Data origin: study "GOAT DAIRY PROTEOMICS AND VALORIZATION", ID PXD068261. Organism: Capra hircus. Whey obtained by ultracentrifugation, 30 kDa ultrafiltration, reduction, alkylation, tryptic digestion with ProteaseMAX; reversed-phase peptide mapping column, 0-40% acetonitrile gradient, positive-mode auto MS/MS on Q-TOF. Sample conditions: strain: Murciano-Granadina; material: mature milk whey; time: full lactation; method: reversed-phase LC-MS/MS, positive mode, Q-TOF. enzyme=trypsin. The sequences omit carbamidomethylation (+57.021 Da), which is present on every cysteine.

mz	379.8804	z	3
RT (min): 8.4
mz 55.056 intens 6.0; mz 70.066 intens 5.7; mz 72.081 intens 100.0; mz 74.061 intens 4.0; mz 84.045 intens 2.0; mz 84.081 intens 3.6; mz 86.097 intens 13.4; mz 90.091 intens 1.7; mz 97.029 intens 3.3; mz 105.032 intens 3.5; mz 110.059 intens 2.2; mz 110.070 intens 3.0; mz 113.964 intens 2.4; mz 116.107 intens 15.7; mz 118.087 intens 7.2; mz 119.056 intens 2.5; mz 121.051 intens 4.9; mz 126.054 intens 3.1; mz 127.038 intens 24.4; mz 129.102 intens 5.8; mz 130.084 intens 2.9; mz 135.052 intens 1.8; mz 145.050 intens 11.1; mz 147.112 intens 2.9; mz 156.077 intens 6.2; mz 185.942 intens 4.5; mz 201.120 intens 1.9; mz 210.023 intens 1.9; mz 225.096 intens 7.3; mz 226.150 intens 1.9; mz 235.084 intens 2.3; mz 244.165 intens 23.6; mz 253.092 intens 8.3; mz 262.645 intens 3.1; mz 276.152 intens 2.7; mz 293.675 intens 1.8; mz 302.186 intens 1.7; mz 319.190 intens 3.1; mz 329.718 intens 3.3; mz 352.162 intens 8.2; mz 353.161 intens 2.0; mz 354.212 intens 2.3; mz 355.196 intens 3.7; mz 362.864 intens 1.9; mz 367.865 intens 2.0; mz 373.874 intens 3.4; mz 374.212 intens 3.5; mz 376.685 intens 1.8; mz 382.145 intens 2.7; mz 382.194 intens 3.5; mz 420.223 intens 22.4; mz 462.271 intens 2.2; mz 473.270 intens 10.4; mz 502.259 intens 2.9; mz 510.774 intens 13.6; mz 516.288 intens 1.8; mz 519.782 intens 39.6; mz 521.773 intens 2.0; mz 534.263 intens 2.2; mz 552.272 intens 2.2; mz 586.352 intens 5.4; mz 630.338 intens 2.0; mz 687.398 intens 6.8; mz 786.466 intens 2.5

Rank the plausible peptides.
VN(deam)HVTLTQPK
Estimated probability: 0.98

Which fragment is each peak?
P immonium at 70.066; V immonium at 72.081; y1 2+ at 74.061; Q-NH3 immonium at 84.045; K-NH3 immonium at 84.081; L/I immonium at 86.097; H immonium at 110.070; y1-H2O at 129.102; y1-NH3 at 130.084; y1 at 147.112; internal N(deam)H-CO at 225.096; y2 at 244.165; internal N(deam)H at 253.092; b3 at 352.162; y3-H2O at 354.212; y3-NH3 at 355.196; parent-H2O 3+ at 373.874; parent-NH3 3+ at 374.212; y8 2+ at 462.271; y4 at 473.270; y9-H2O 2+ at 510.774; y9 2+ at 519.782; b5-H2O at 534.263; b5 at 552.272; y5 at 586.352; y6 at 687.398; y7 at 786.466

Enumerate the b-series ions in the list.
b3 and b5.

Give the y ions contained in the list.
y1, y2, y4, y5, y6, y7, y8 and y9.

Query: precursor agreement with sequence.
Computed m/z 379.8803, giving +0.3 ppm error.